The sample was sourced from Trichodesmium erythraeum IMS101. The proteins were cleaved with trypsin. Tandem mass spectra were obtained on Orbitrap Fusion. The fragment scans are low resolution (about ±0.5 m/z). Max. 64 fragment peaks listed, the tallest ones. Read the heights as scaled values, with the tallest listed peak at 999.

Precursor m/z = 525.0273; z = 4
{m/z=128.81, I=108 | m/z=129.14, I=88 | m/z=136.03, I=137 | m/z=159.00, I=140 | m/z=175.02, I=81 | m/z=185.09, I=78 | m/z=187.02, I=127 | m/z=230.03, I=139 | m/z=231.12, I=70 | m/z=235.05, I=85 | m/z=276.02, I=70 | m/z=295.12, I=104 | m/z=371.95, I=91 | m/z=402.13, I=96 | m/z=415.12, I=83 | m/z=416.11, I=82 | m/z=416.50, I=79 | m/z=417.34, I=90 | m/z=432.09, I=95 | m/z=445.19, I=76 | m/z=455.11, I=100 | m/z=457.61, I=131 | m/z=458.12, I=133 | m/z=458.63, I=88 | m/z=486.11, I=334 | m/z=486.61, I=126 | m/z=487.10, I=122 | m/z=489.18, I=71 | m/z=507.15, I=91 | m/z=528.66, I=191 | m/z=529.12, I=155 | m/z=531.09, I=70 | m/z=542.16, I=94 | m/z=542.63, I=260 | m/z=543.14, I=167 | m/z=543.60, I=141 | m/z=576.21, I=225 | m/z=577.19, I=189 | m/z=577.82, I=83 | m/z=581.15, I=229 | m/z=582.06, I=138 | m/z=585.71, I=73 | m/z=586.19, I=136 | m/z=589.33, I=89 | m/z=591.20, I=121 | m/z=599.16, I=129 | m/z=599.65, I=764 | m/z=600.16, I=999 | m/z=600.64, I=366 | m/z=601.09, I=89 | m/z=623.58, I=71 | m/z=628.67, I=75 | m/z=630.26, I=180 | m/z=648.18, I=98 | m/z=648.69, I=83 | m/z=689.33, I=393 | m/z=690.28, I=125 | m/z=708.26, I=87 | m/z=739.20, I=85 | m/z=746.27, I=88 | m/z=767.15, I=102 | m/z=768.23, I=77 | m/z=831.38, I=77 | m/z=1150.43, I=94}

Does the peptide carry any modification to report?
No modifications to list.

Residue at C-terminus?
Lysine [K].

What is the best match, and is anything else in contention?
DRDGHWFGINPLLAETKK
Certainty: 99%

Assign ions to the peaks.
159.00 is immonium W | 457.61 is b7++ | 486.11 is b8++ | 507.15 is y9++ | 542.63 is b9++ | 576.21 is y5 | 581.15 is b5 | 600.16 is b10++ | 648.18 is b11++ | 689.33 is y6 | 690.28 is y6 isotope | 767.15 is b6

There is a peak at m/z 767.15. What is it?
The peak at m/z 767.15 comes from b6, that is, the first 6 residues (DRDGHW), charge 1+.